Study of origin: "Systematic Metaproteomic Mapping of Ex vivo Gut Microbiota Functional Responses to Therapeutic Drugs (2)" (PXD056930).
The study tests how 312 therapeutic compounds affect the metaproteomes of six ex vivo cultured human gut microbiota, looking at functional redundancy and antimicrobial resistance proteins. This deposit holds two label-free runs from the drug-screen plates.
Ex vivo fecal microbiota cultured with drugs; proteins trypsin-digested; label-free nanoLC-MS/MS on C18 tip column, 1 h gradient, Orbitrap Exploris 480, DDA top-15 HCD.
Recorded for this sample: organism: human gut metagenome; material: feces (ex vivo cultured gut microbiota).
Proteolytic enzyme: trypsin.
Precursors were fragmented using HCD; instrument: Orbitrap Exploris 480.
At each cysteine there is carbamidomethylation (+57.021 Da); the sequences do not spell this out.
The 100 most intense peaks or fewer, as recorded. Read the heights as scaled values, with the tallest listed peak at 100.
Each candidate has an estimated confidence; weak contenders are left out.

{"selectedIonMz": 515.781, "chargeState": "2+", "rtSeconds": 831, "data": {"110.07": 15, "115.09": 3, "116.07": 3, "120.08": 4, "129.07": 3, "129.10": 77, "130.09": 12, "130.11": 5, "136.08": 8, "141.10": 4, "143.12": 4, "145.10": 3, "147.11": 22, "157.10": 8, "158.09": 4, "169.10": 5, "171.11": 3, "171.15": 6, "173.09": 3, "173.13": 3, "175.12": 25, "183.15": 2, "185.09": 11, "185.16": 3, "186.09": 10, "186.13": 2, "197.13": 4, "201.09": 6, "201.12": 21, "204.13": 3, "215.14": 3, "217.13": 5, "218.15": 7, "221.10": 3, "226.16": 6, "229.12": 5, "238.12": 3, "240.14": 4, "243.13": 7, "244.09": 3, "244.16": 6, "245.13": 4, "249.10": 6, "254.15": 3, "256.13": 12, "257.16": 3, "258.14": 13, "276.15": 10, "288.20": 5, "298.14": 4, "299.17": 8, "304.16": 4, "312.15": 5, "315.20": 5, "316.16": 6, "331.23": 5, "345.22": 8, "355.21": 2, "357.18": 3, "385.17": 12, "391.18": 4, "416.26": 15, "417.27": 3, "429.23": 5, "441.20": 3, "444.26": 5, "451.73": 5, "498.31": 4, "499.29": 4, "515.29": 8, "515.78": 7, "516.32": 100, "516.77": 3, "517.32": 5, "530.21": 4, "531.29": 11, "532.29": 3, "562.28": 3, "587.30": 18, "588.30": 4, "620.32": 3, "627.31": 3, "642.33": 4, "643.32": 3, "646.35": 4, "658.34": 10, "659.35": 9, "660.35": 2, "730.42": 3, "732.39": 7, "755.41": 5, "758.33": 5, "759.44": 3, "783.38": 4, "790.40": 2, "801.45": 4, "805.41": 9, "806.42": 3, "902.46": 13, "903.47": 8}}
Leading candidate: KPFAPVDEK
Match confidence: confident, 99%
PTMs: none | Formula: C48H75N11O14 | Intensity explained: 34% | Bond coverage: 7 of 8 | Residues the ladder does not order: P5-V6
Annotation:
- y1-H2O, 129.10
- y1, 147.11
- y5, 587.30
- y8, 902.46
- y2-H2O, 258.14
- y1-NH3, 130.09
- y2, 276.15
- y6, 658.34
- y7, 805.41
- a3, 345.22
- y8 iso1, 903.47
- parent++, 515.78
- b2, 226.16
- PFA internal, 316.16
- y8++, 451.73
- b4, 444.26
- b7, 755.41
- PVD internal, 312.15
- y1-H2O iso1, 130.11
- y5 iso1, 588.30
- y3, 391.18
- imm. F, 120.08
- PFAPVD internal, 627.31
- b3-H2O, 355.21